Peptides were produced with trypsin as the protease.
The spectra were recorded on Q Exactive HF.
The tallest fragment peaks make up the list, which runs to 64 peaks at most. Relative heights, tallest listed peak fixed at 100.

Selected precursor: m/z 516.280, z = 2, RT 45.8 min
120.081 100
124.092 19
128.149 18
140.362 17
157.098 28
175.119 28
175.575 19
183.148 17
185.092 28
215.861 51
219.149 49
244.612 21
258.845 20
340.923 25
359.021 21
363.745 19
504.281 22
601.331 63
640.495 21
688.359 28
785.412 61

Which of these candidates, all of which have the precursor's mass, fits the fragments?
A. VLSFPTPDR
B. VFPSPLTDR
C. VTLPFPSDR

Choice B (VFPSPLTDR). How many b and y ions does each candidate match? 1 for A, 5 for B and 1 for C.

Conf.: firm, 99%
Fragment annotation: Imm-F = 120.08, y(5)+ = 601.33, y(7)+ = 785.41, a(2)+ = 219.15, y(1)+ = 175.12, y(6)+ = 688.36, internal PS-CO = 157.10, internal PS = 185.09, y(4)+ = 504.28